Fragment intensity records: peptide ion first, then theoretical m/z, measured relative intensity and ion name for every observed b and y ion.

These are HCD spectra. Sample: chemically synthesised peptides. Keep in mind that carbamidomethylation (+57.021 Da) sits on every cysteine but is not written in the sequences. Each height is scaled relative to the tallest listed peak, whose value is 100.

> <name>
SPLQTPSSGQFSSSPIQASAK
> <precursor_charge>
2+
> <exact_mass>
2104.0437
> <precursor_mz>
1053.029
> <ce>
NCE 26
       m/z Intensität  Zuordnung
  1958.945          1        b20
  1920.966          1        y19
  1807.882          2        y18
  1800.876          2        b18
  1729.839          2        b17
  1679.823         24        y17
  1601.781          4        b16
  1578.776        100        y16
  1481.723          6        y15
  1394.691          8        y14
  1391.644          7        b14
  1307.659         14        y13
  1304.612          3        b13
  1250.638          4        y12
  1217.580          2        b12
  1130.548          4        b11
  1122.579         15        y11
  1009.513          8      y20++
   983.479          7        b10
   975.511         20        y10
   960.987          5      y19++
   904.445          9      y18++
   888.479         12         y9
   855.421          2         b9
   840.415         21      y17++
   801.446         14         y8
   798.399          5         b8
   789.892         38      y16++
   714.414         34         y7
   711.367          4         b7
   624.335          2         b6
   617.362          2         y6
   527.282         83         b5
   504.278         15         y5
   426.235         47         b4
   376.219         17         y4
   305.182         19         y3
   298.176         16         b3
   218.150          6         y2
   185.092         11         b2
   147.113          5         y1

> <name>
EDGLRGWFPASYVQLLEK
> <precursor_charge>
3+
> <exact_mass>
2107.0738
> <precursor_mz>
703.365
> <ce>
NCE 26
       m/z Intensität  Zuordnung
  1379.638          1        b12
  1294.704          1        y11
  1216.575          4        b11
  1147.636         35        y10
  1050.583         19         y9
   990.023          1      y17++
   979.546         54         y8
   961.453         80         b8
   932.509          6      y16++
   892.514         22         y7
   860.428          3      b15++
   847.457          2      y14++
   814.384         18         b7
   803.886          2      b14++
   739.857          2      b13++
   729.451         34         y6
   690.323          4      b12++
   647.856          8      y11++
   630.382         22         y5
   608.791          7      b11++
   574.322        100      y10++
   571.283          2         b5
   529.756         18       b9++
   502.324          8         y4
   490.277          4       y8++
   481.230         17       b8++
   446.761          4       y7++
   407.696          2       b7++
   389.239          7         y3
   365.229          2       y6++
   302.098          1         b3
   276.155          8         y2
   245.077          3         b2
   147.113          7         y1

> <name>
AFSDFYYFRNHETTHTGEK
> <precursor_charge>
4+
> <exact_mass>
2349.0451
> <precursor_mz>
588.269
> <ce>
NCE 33
       m/z Intensität  Zuordnung
  1153.523          3        y10
  1066.477          8      y17++
  1039.480          4         y9
  1022.961         17      y16++
   965.448         40      y15++
   902.421         22         y8
   891.913         96      y14++
   810.382        100      y13++
   773.379         42         y7
   760.343          7     y18+++
   728.850         50      y12++
   711.320         58     y17+++
   682.310         14     y16+++
   672.331         19         y6
   655.316         17      y11++
   643.967         42     y15+++
   594.945         13     y14+++
   571.283         21         y5
   540.590          4     y13+++
   520.244          7       y9++
   434.225         38         y4
   333.177         18         y3
   306.145          4         b3
   286.145          4       y5++
   276.155          5         y2
   219.113         47         b2
   147.113         35         y1

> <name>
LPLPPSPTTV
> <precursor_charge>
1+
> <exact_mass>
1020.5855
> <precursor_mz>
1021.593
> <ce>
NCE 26
       m/z Intensität  Zuordnung
   908.509          5         y9
   904.514          4         b9
   811.456          7         y8
   803.466          2         b8
   702.419          1         b7
   698.372        100         y7
   605.366         12         b6
   601.319          2         y6
   518.334          1         b5
   504.266          1         y5
   421.281          5         b4
   417.234          2         y4
   324.228          1         b3
   211.144          2         b2

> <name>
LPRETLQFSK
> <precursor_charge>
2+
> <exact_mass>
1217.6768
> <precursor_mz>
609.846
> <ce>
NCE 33
       m/z Intensität  Zuordnung
  1105.600          4         y9
  1072.579         25         b9
  1008.547          3         y8
   985.547         44         b8
   852.446          4         y7
   838.478        100         b7
   723.404          3         y6
   710.420         39         b6
   622.356          3         y5
   597.336         15         b5
   553.304         30       y9++
   536.793          6       b9++
   509.272          9         y4
   504.777          5       y8++
   496.288          5         b4
   493.277          5       b8++
   419.743         21       b7++
   381.213         49         y3
   367.245          5         b3
   355.713          3       b6++
   299.171          2       b5++
   234.145         85         y2
   211.144          2         b2
   147.113         62         y1

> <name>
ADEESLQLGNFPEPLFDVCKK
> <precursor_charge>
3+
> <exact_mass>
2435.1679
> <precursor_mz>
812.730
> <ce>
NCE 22
       m/z Intensität  Zuordnung
  1430.643          2        b13
  1232.634          6        y10
  1204.548          6        b11
  1183.073          3      y20++
  1125.559         12      y19++
  1061.038         21      y18++
  1057.480          3        b10
  1006.539          8         y8
   996.517         44      y17++
   953.001         22      y16++
   943.437          3         b9
   909.486          1         y7
   896.459         54      y15++
   886.415         22         b8
   832.429         62      y14++
   796.402          4         y6
   775.887        100      y13++
   773.331         16         b7
   747.376          9      y12++
   690.355         12      y11++
   649.334          5         y5
   645.273         14         b6
   616.821         29      y10++
   568.294          1       y9++
   534.307          3         y4
   532.189          9         b5
   503.773         23       y8++
   445.157         17         b4
   435.238          2         y3
   398.705          2       y6++
   316.114         18         b3
   187.071         20         b2
   147.113          2         y1